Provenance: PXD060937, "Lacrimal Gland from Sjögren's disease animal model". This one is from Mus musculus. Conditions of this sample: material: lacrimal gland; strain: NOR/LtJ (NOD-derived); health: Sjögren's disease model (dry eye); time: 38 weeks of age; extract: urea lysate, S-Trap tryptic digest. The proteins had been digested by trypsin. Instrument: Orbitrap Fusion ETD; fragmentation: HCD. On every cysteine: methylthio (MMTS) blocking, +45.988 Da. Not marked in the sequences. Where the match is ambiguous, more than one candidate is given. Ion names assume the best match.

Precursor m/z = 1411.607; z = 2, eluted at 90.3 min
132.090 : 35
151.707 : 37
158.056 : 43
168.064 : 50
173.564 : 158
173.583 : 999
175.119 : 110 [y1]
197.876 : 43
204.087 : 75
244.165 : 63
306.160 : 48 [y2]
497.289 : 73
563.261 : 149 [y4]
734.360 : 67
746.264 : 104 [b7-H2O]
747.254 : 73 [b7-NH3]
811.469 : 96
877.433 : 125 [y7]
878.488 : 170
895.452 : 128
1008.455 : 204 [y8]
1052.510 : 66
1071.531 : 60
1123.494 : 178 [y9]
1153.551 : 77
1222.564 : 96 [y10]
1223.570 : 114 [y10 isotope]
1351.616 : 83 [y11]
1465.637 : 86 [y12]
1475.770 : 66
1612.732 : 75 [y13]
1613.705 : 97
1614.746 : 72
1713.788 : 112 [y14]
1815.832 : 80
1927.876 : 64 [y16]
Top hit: EAQNTCAMLTTFNEVDMSNIQEMR
ID confidence: 99%
Molecular formula: C113H184N32O42S5; Calculated monoisotopic mass: 2821.1849 Da; Share of listed intensity explained: 39%; Cleavages seen: 12 of 23; Species: Mus musculus; Precursor neutral mass: 2821.199 Da; Order not shown by the fragments: E1-M8, L9-T10, S18-I20, Q21-E22